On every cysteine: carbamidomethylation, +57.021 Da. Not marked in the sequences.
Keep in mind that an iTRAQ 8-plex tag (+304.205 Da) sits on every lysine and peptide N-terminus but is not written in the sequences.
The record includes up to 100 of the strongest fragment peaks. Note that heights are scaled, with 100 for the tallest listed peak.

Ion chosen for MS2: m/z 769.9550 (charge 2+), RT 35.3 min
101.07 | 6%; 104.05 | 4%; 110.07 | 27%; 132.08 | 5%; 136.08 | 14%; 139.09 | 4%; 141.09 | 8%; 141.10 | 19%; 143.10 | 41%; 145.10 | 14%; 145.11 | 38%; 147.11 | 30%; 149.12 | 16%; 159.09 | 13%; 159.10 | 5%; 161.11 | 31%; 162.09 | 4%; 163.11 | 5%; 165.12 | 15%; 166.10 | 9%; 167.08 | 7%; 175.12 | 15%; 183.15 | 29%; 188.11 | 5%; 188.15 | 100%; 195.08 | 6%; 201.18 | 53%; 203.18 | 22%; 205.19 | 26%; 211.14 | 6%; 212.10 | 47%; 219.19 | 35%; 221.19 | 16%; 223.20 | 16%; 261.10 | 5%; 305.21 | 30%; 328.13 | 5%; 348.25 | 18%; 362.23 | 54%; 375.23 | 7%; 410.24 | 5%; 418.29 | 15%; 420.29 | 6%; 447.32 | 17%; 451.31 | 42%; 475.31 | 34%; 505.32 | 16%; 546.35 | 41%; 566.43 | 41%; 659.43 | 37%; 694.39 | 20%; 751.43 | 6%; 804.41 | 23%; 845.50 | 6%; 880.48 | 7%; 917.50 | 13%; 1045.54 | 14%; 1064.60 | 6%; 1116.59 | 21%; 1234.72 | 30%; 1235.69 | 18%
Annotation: 159.09 = imm(W) | 305.21 = tag ion | 362.23 = b(1) | 447.32 = a(2) | 451.31 = y(1) | 475.31 = b(2) | 546.35 = b(3) | 659.43 = b(4) | 694.39 = y(4) | 845.50 = b(5) | 880.48 = y(5) | 1064.60 = y(7)
Rank 1: GIALWGGEK
How sure: fairly confident
Theoretical neutral mass: 1537.9078 Da
Precursor error: -8.0 ppm
Share of listed intensity explained: 25%
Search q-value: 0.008
Precursor neutral mass: 1537.895 Da

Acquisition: Proteins were cut into peptides with trypsin. The data come from Q Exactive.